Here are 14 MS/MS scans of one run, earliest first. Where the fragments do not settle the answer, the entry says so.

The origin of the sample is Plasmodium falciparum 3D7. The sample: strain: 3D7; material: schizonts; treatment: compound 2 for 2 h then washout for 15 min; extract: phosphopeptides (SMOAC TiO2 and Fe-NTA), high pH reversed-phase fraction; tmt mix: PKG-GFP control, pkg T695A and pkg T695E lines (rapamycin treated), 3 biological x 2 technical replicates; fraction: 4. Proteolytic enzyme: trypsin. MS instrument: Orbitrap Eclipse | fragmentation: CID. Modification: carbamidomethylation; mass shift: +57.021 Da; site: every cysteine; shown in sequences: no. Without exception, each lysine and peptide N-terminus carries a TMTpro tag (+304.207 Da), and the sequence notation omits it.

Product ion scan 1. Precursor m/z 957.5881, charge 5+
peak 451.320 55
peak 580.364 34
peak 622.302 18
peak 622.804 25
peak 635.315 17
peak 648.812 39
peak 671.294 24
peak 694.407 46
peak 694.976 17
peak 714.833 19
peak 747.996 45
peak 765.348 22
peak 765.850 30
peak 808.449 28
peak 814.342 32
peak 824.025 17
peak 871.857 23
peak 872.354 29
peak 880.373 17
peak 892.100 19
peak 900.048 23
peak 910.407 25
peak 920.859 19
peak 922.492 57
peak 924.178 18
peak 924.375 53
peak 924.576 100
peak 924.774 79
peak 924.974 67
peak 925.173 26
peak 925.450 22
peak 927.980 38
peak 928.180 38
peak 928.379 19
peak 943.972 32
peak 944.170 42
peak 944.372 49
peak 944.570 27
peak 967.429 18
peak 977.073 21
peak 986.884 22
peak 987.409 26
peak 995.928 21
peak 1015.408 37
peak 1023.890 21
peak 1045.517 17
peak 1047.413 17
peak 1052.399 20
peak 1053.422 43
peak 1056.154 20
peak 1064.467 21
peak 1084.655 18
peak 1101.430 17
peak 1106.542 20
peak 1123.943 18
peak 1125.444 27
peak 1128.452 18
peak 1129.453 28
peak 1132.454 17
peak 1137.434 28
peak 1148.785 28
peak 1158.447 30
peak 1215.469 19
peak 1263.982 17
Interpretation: HNNFNNNHMNNYNGHNNNNNDDDDNGDHS(ph)DNNNEK 90%
Ions assigned:
451.320 → y1+
580.364 → y2+
622.302 → y8-H3PO4++
622.804 → y8-H3PO4++ isotope
648.812 → b8++
671.294 → y8++
694.407 → y3+
765.348 → y11-H3PO4++
765.850 → y11-H3PO4++ isotope
808.449 → y4+
814.342 → y11++
871.857 → y12++
872.354 → y12++ isotope
880.373 → y13-H3PO4++
920.859 → y13-NH3++
922.492 → y5+
986.884 → y14++
1045.517 → b6+
1101.430 → y16++
1106.542 → y7-H3PO4+
1158.447 → y17++
1215.469 → y18++
1263.982 → y19-NH3++

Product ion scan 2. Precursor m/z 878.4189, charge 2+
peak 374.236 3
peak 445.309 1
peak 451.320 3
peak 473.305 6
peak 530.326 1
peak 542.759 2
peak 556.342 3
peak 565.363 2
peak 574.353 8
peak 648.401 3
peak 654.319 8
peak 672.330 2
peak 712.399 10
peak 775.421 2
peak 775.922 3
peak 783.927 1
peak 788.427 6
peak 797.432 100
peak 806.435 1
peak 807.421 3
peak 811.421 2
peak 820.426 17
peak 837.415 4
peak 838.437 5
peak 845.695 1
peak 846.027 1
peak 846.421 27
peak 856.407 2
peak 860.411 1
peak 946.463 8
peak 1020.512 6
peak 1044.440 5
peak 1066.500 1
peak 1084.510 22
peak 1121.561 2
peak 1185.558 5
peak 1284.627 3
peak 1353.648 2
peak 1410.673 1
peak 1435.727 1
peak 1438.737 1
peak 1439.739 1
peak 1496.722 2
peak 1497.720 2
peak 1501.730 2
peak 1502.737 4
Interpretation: S(ph)VTPCDM(ox)NK 99%
Ions assigned:
451.320 → y1+
473.305 → b2-H3PO4+
542.759 → y6++
565.363 → y2+
574.353 → b3-H3PO4+
648.401 → y3-CH4SO+
654.319 → b3-H2O+
672.330 → b3+
712.399 → y3+
846.421 → parent-CH4SO++
946.463 → b6-H3PO4+
1020.512 → y6-CH4SO+
1044.440 → b6+
1066.500 → y6-H2O+
1084.510 → y6+
1121.561 → y7-CH4SO+
1185.558 → y7+
1284.627 → y8+

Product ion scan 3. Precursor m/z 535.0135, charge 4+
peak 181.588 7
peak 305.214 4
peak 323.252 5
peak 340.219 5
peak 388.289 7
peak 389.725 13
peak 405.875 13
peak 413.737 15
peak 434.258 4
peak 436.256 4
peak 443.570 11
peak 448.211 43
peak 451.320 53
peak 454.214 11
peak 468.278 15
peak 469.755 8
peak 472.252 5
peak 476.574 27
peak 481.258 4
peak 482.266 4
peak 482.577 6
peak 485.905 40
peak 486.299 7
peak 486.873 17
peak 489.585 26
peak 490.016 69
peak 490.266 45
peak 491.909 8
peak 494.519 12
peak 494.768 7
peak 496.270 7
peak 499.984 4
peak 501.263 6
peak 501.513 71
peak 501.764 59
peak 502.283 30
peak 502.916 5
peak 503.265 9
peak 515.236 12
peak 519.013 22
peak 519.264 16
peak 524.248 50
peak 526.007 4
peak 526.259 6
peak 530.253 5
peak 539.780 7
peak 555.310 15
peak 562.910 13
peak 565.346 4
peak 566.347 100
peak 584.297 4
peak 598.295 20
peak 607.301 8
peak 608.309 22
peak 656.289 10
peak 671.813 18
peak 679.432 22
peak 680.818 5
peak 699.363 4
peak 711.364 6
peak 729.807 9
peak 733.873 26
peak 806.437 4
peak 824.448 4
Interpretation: YSSS(ph)IHDHM(ox)IDK 65%; alternatively YSS(ph)SIHDHM(ox)IDK 35%
The peaks do not settle the modification site.
Ions assigned, taking the likeliest candidate:
305.214 → cleaved tag
340.219 → y3++
405.875 → y7+++
413.737 → y4++
443.570 → y8+++
451.320 → y1+
468.278 → b1+
481.258 → b6-H3PO4++
482.266 → y5++
486.873 → b9+++
519.013 → parent-CH4SO++++
519.264 → parent-CH4SO++++ isotope
539.780 → y6++
555.310 → b2+
562.910 → b11+++
566.347 → y2+
607.301 → b8-H3PO4++
608.309 → y7++
656.289 → b8++
679.432 → y3+
680.818 → b9-H3PO4++
699.363 → y9-H3PO4++
711.364 → b4-H3PO4+
729.807 → b9++
824.448 → b5-H3PO4+

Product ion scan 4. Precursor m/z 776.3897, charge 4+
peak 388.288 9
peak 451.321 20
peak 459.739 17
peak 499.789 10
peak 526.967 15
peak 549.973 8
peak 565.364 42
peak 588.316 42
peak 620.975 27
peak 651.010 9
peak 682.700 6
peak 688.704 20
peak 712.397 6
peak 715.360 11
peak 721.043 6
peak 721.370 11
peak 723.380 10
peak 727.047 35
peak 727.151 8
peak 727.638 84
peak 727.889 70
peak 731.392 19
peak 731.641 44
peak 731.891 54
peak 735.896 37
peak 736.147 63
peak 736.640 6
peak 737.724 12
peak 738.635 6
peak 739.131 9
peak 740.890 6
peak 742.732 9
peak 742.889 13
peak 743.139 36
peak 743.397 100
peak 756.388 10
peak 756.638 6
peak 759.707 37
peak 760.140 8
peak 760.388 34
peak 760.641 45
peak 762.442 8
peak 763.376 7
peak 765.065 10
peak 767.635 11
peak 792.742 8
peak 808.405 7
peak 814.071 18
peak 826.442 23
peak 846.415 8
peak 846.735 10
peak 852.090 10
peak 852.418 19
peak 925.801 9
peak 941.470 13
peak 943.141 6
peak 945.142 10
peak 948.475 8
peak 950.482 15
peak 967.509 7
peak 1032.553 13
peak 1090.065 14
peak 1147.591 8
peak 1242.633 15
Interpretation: NNRNDKVES(ph)DSTIDNM(ox)NK 65%; alternatively NNRNDKVESDS(ph)TIDNM(ox)NK 15%; alternatively NNRNDKVESDST(ph)IDNM(ox)NK 10%
The peaks do not settle the modification site.
Ions assigned, taking the likeliest candidate:
451.321 → y1+
459.739 → b5++
526.967 → b8+++
565.364 → y2+
620.975 → b10+++
712.397 → y3+
721.370 → b13+++
759.707 → b14+++
760.388 → parent-CH4SO++++
760.641 → parent-CH4SO++++ isotope
762.442 → y4-CH4SO+
826.442 → y4+
846.735 → b16+++
941.470 → y5+
1032.553 → b13-H3PO4++
1090.065 → b14-H3PO4++
1242.633 → y8+

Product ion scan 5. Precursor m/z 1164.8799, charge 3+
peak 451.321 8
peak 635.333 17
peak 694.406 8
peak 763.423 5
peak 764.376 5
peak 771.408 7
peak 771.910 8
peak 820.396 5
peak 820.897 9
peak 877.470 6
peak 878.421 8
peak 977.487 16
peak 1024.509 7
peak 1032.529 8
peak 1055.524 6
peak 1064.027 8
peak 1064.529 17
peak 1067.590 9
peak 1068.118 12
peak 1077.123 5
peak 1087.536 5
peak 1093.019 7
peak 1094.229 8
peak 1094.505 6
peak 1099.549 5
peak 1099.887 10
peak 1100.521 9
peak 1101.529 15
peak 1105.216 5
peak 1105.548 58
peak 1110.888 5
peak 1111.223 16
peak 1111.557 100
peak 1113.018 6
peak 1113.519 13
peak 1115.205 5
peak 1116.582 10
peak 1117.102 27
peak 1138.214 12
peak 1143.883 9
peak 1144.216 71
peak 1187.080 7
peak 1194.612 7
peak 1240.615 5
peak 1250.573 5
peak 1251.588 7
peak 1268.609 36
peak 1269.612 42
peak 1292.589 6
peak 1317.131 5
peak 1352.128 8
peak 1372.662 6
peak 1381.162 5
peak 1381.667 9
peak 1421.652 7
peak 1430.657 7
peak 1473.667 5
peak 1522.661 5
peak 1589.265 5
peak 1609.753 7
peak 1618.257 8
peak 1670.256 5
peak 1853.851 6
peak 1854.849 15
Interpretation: TNDENVQYPSGNTEPIHGIM(ox)NS(ph)NEK 99%
Ions assigned:
451.321 → y1+
635.333 → b3+
694.406 → y3+
763.423 → y4-H3PO4+
764.376 → b4+
771.408 → y11-H3PO4++
771.910 → y11-H3PO4++ isotope
820.396 → y11++
820.897 → y11++ isotope
877.470 → y5-H3PO4+
878.421 → b5+
977.487 → b6+
1024.509 → y6-H3PO4+
1064.027 → y17-H3PO4++
1064.529 → y17-H3PO4++ isotope
1087.536 → b7-H2O+
1105.548 → b7+
1113.018 → y17++
1113.519 → y17++ isotope
1194.612 → y8-H3PO4+
1240.615 → a8+
1251.588 → b8-NH3+
1268.609 → b8+
1269.612 → b8+ isotope
1292.589 → y8+
1853.851 → b14+

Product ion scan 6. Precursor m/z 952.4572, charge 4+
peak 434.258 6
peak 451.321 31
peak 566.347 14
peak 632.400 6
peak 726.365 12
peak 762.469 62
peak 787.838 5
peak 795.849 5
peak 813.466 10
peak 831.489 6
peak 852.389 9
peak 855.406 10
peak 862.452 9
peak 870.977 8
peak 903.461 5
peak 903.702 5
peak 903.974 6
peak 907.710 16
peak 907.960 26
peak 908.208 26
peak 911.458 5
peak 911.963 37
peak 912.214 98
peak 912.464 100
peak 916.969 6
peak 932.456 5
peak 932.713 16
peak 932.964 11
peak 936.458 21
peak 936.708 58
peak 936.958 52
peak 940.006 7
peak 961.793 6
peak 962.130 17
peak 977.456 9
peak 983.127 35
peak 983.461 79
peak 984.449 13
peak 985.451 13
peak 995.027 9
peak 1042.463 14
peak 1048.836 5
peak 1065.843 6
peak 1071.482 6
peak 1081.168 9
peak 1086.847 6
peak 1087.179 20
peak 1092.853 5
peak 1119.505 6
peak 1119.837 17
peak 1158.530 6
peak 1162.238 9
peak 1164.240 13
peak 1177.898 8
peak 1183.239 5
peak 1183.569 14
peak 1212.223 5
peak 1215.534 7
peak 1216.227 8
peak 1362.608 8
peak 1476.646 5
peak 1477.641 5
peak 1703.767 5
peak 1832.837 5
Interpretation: EYEEESSGFNNIQHDNTM(ox)KS(ph)PVDK 99%
Ions assigned:
434.258 → b1+
451.321 → y1+
566.347 → y2+
632.400 → y6-H3PO4++
726.365 → b3+
762.469 → y4+
813.466 → y9-H3PO4++
831.489 → y5-H3PO4+
855.406 → b4+
862.452 → y9++
870.977 → y10-H3PO4++
911.458 → y5-H2O+
936.458 → parent-CH4SO++++
936.708 → parent-CH4SO++++ isotope
936.958 → parent-CH4SO++++ 2nd isotope
984.449 → b5+
985.451 → b5+ isotope
1042.463 → b15++
1071.482 → b6+
1081.168 → b22+++
1119.505 → b23+++
1119.837 → b23+++ isotope
1215.534 → b8+
1362.608 → b9+
1476.646 → b10+
1477.641 → b10+ isotope
1703.767 → b12+

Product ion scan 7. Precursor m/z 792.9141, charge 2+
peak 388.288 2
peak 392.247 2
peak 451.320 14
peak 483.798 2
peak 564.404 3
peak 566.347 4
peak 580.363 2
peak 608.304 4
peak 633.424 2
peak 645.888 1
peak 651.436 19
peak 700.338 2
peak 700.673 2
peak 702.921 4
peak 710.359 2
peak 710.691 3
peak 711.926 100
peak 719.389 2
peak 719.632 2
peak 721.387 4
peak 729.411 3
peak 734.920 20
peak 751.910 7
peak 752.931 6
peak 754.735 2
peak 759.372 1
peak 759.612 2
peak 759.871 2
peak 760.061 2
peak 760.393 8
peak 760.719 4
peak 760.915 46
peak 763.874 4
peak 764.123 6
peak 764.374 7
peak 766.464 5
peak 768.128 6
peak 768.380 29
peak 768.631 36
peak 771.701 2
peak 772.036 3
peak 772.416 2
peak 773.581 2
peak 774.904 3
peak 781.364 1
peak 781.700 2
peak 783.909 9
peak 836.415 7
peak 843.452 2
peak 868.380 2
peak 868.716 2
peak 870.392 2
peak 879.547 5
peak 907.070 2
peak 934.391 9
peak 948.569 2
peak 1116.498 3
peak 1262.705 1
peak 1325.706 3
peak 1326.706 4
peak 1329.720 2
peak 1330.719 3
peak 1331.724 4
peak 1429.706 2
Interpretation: SM(ox)S(ph)IDSLK 95%
Ions assigned:
392.247 → b1+
451.320 → y1+
564.404 → y2+
608.304 → b3-H3PO4+
633.424 → y3-H2O+
651.436 → y3+
721.387 → b4-H3PO4+
760.915 → parent-CH4SO++
766.464 → y4+
783.909 → parent-H2O++
836.415 → b5-H3PO4+
870.392 → b5-CH4SO+
879.547 → y5+
934.391 → b5+
948.569 → y6-H3PO4+
1116.498 → b7-H2O+

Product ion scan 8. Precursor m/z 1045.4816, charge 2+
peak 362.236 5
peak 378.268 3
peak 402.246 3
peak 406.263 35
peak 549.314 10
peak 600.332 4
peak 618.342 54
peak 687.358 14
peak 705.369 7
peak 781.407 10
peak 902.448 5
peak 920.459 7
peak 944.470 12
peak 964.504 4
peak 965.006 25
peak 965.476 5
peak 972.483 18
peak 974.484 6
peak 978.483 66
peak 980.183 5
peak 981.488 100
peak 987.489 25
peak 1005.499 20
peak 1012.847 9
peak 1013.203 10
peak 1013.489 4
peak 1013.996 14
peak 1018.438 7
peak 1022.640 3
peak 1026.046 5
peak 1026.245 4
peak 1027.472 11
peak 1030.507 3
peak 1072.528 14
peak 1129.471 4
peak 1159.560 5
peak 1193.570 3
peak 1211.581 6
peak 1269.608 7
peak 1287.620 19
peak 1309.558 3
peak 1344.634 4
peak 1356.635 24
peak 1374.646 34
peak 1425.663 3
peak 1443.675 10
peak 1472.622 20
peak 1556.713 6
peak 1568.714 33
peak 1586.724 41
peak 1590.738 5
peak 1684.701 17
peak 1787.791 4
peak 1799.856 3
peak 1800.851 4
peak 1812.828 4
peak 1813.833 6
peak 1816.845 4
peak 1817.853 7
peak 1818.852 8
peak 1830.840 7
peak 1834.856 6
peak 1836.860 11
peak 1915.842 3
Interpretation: TPDYYQSQS(ph)SFVQR 90%; alternatively TPDYYQSQSS(ph)FVQR 10%
The peaks do not settle the modification site.
Ions assigned, taking the likeliest candidate:
378.268 → a1+
402.246 → y3+
406.263 → b1+
549.314 → y4+
600.332 → b3-H2O+
618.342 → b3+
705.369 → y6-H3PO4+
781.407 → b4+
920.459 → y8-H3PO4+
944.470 → b5+
1018.438 → y8+
1072.528 → b6+
1129.471 → y9-NH3+
1159.560 → b7+
1211.581 → y10-H3PO4+
1269.608 → b8-H2O+
1287.620 → b8+
1309.558 → y10+
1356.635 → b9-H3PO4+
1374.646 → y11-H3PO4+
1443.675 → b10-H3PO4+
1472.622 → y11+
1586.724 → y13-H3PO4+
1590.738 → b11-H3PO4+
1684.701 → y13+
1787.791 → b12+
1817.853 → b13-H3PO4+
1818.852 → b13-H3PO4+ isotope
1915.842 → b13+

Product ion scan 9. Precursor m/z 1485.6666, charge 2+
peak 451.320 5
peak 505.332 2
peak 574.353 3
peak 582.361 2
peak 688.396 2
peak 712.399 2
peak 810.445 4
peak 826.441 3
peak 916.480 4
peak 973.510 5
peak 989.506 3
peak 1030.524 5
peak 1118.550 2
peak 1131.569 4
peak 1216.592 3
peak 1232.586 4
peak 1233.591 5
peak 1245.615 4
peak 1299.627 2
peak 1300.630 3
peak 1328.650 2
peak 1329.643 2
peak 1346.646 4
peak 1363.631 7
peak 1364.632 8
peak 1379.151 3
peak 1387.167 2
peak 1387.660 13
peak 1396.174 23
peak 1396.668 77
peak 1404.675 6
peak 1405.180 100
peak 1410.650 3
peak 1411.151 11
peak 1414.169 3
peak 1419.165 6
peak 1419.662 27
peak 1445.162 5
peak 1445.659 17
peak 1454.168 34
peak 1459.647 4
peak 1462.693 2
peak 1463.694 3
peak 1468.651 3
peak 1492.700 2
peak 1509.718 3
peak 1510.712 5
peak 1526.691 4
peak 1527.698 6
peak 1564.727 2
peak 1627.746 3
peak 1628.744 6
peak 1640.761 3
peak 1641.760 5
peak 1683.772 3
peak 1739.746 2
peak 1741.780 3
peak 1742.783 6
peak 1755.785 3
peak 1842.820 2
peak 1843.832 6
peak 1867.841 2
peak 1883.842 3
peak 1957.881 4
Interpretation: SIS(ph)NNNNTNTYMNEYNNM(ox)K 80%; alternatively S(ph)ISNNNNTNTYMNEYNNM(ox)K 5%
The peaks do not settle the modification site.
Ions assigned, taking the likeliest candidate:
451.320 → y1+
505.332 → b2+
574.353 → b3-H3PO4+
688.396 → b4-H3PO4+
712.399 → y3+
826.441 → y4+
916.480 → b6-H3PO4+
989.506 → y5+
1030.524 → b7-H3PO4+
1118.550 → y6+
1131.569 → b8-H3PO4+
1232.586 → y7+
1233.591 → y7+ isotope
1245.615 → b9-H3PO4+
1299.627 → y8-CH4SO+
1300.630 → y8-CH4SO+ isotope
1346.646 → b10-H3PO4+
1363.631 → y8+
1364.632 → y8+ isotope
1462.693 → y9-CH4SO+
1463.694 → y9-CH4SO+ isotope
1509.718 → b11-H3PO4+
1510.712 → b11-H3PO4+ isotope
1526.691 → y9+
1527.698 → y9+ isotope
1627.746 → y10+
1628.744 → y10+ isotope
1640.761 → b12-H3PO4+
1641.760 → b12-H3PO4+ isotope
1741.780 → y11+
1742.783 → y11+ isotope
1842.820 → y12+
1883.842 → b14-H3PO4+

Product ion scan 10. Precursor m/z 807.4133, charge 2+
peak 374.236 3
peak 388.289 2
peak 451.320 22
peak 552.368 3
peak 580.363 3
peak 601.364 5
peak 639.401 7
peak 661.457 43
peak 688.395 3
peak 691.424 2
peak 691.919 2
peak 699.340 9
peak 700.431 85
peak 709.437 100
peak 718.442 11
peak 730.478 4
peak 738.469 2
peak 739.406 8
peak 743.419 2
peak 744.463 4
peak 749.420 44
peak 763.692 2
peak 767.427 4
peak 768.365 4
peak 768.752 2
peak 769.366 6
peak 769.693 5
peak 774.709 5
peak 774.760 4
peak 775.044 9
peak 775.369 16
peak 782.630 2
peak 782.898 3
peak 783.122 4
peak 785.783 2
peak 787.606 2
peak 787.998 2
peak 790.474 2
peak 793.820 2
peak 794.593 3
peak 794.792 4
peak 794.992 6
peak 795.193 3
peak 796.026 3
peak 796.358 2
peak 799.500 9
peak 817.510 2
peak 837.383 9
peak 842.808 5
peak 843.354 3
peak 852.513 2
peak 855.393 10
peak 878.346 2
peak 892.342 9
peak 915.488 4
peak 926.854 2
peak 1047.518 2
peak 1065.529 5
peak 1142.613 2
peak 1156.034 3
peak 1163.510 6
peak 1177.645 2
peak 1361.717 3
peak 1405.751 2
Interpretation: S(ph)NLSS(ph)PIK 98%
Ions assigned:
451.320 → y1+
601.364 → b3-H3PO4+
661.457 → y3+
688.395 → b4-H3PO4+
699.340 → b3+
730.478 → y4-H3PO4+
768.365 → b4-H2O+
817.510 → y5-H3PO4+
855.393 → b5-H3PO4+
915.488 → y5+
1065.529 → b7-H3PO4+
1142.613 → y7+
1163.510 → b7+

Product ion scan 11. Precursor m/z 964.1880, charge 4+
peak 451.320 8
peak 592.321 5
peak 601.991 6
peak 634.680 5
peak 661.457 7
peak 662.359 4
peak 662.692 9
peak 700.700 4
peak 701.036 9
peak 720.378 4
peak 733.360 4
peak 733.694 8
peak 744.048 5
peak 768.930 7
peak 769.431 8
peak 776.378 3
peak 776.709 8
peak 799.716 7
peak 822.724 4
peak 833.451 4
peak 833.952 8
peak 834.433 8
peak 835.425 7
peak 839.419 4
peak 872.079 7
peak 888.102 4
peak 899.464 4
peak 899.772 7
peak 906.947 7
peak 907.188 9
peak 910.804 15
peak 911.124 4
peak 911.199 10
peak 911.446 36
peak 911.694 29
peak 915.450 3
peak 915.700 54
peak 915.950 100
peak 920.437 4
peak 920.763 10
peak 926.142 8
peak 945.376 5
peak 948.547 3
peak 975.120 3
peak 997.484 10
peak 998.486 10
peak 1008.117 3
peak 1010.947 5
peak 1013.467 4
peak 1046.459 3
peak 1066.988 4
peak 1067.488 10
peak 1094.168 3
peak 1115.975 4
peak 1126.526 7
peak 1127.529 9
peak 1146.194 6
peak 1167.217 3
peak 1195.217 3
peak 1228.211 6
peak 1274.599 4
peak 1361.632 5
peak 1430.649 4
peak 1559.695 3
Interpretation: NEEINKAEEHVTDES(ph)S(ph)FEYNQNGVFR 45%; alternatively NEEINKAEEHVT(ph)DES(ph)SFEYNQNGVFR 20%; alternatively NEEINKAEEHVT(ph)DESS(ph)FEYNQNGVFR 20%
The peaks do not settle the modification site.
Ions assigned, taking the likeliest candidate:
592.321 → y5+
634.680 → b11+++
720.378 → y6+
768.930 → b8++
769.431 → b8++ isotope
833.451 → b9++
833.952 → b9++ isotope
997.484 → y8+
998.486 → y8+ isotope
1126.526 → y9+
1127.529 → y9+ isotope

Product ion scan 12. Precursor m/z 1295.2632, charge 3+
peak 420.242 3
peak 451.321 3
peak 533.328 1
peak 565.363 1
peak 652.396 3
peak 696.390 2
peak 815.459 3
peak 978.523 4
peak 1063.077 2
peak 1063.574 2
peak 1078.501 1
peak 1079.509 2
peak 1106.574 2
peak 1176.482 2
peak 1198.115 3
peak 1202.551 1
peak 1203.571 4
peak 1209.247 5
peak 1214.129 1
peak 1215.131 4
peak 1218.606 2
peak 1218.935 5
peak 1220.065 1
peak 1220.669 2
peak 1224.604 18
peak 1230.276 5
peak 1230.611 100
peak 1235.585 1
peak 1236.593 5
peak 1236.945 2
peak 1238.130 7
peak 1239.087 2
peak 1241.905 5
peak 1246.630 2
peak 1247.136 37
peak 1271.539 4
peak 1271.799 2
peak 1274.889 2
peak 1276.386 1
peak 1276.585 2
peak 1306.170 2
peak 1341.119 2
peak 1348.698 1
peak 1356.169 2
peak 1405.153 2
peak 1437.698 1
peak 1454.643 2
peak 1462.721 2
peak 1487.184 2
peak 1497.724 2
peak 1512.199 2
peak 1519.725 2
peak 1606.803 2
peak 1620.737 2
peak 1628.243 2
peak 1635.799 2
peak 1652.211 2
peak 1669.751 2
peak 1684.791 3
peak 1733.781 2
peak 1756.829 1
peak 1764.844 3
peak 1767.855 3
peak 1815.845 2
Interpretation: DIYS(ph)S(ph)EDEQNNSKQEELQYYSNK 80%; alternatively anything else 20%
Ions assigned:
420.242 → b1+
451.321 → y1+
533.328 → b2+
565.363 → y2+
652.396 → y3+
696.390 → b3+
815.459 → y4+
978.523 → y5+
1063.077 → y12++
1063.574 → y12++ isotope
1106.574 → y6+
1176.482 → b7-H3PO4+
1348.698 → y8+

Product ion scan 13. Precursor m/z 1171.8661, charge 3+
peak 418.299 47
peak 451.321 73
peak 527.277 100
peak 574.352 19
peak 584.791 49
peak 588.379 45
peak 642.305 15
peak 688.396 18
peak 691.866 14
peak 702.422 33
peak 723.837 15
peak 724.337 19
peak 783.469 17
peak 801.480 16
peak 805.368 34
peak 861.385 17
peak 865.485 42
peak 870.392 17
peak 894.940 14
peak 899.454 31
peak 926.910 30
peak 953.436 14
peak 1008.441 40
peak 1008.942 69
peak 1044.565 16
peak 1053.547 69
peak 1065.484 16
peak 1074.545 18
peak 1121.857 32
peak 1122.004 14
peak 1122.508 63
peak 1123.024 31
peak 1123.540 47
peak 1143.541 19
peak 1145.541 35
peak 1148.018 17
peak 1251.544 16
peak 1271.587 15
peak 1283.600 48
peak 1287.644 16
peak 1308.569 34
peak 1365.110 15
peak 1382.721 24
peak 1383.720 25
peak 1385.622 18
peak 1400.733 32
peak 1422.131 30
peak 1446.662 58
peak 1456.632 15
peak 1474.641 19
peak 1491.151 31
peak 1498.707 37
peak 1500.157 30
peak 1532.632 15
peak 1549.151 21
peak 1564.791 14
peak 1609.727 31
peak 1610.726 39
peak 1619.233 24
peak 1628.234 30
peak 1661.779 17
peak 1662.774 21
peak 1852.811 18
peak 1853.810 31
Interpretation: ISS(ph)NINEENIYNEYYDDGMYNHK 70%; alternatively IS(ph)SNINEENIYNEYYDDGMYNHK 25%
The peaks do not settle the modification site.
Ions assigned, taking the likeliest candidate:
418.299 → b1+
451.321 → y1+
527.277 → y6++
574.352 → b3-H3PO4+
584.791 → y7++
588.379 → y2+
642.305 → y8++
688.396 → b4-H3PO4+
702.422 → y3+
723.837 → y9++
724.337 → y9++ isotope
801.480 → b5-H3PO4+
805.368 → y10++
865.485 → y4+
899.454 → b5+
926.910 → y12++
1008.441 → y13++
1008.942 → y13++ isotope
1044.565 → b7-H3PO4+
1053.547 → y6+
1122.004 → y15++
1271.587 → b8+
1283.600 → y8+
1287.644 → b9-H3PO4+
1385.622 → b9+
1400.733 → b10-H3PO4+
1446.662 → y9+
1498.707 → b10+
1609.727 → y10+
1610.726 → y10+ isotope
1661.779 → b11+
1662.774 → b11+ isotope
1852.811 → y12+
1853.810 → y12+ isotope

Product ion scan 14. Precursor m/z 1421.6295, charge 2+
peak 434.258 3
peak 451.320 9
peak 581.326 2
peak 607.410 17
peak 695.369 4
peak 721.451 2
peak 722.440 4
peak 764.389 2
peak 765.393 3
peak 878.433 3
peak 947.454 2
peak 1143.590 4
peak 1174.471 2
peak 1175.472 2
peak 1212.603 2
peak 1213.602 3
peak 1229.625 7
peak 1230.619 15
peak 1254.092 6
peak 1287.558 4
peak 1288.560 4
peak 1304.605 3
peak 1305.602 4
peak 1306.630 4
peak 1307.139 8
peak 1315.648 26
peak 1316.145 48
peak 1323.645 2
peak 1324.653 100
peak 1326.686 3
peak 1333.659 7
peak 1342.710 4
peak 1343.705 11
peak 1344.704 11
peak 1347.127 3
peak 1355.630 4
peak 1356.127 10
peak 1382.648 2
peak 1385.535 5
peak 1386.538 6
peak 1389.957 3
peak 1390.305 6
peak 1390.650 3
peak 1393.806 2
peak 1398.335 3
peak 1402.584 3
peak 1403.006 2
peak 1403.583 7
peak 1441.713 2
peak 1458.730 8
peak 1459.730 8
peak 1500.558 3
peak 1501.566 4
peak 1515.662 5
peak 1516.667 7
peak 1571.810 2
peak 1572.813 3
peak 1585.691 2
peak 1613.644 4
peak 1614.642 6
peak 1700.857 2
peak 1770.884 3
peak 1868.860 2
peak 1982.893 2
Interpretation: EFNS(ph)NS(ph)EIDISCFNNGVK 90%
Ions assigned:
434.258 → b1+
451.320 → y1+
581.326 → b2+
607.410 → y3+
695.369 → b3+
721.451 → y4+
764.389 → b4-H3PO4+
878.433 → b5-H3PO4+
1174.471 → b7-H3PO4+
1175.472 → b7-H3PO4+ isotope
1212.603 → y8-NH3+
1213.602 → y8-NH3+ isotope
1229.625 → y8+
1287.558 → b8-H3PO4+
1288.560 → b8-H3PO4+ isotope
1342.710 → y9+
1385.535 → b8+
1386.538 → b8+ isotope
1402.584 → b9-H3PO4+
1500.558 → b9+
1501.566 → b9+ isotope
1515.662 → b10-H3PO4+
1516.667 → b10-H3PO4+ isotope
1613.644 → b10+
1614.642 → b10+ isotope